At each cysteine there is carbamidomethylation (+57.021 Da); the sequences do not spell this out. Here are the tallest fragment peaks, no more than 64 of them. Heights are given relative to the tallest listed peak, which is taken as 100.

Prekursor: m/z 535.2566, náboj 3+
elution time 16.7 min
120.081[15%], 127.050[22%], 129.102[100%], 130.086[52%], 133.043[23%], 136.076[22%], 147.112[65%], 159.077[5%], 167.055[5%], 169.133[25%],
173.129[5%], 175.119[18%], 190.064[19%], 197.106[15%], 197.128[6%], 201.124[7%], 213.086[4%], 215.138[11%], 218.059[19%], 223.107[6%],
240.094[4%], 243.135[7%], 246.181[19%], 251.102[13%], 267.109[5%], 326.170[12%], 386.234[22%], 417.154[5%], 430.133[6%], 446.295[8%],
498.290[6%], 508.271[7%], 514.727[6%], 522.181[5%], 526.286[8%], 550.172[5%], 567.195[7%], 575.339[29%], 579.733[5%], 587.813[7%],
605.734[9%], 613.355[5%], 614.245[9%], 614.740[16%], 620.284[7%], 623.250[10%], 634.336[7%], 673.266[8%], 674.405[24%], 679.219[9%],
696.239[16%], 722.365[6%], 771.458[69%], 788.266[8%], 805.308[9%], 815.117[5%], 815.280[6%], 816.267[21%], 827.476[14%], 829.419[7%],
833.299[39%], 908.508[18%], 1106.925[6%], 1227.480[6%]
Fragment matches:
m/z 129.102: y1-H2O
m/z 771.458: y7
m/z 147.112: y1
m/z 130.086: y1-NH3
m/z 833.299: b7
m/z 575.339: y5
m/z 169.133: int PV-CO
m/z 674.405: y6
m/z 133.043: a1
m/z 386.234: y7++
m/z 190.064: a2
m/z 246.181: y2
m/z 218.059: b2
m/z 696.239: b6
m/z 326.170: int PVE
m/z 215.138: y4-NH3++
m/z 623.250: b11++
m/z 805.308: a7
m/z 614.245: b11-H2O++
m/z 446.295: y4
m/z 526.286: int PVESL
m/z 567.195: b5
m/z 587.813: y10++
m/z 201.124: int SL
m/z 1227.480: b11-H2O
m/z 430.133: b4
m/z 197.128: int PV
m/z 722.365: y13++
m/z 815.280: b7-H2O
m/z 579.733: b10++
m/z 267.109: int HE
m/z 417.154: b7++
m/z 173.129: int SL-CO
m/z 213.086: int PD
Matches:
* CGPDHEHPVESLVK (confident)
Modified residues: only the fixed ones
Error: +1.2 ppm
Share of listed intensity explained: 69%
Backbone bonds with an ion: 12 of 13
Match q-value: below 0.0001
Source protein: allantoicase (SMACR_02497, A0A8S8ZGK0)
Location: 313-326
Taxon: Sordaria macrospora
Neutral mass: 1602.748 Da
Order taken from the database: P3-D4

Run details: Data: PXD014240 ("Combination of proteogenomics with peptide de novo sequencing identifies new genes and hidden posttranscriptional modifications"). The specimen is from Sordaria macrospora. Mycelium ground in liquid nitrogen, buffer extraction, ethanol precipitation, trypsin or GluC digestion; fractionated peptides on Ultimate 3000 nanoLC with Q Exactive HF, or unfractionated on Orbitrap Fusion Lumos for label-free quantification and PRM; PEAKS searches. Sample conditions: strain: R19027 (wild type); genotype: wild type; genome: PRJNA391581; material: mycelium; time: 7 days; medium: BMM liquid medium; method: trypsin digestion, pH 8. The digestion used trypsin.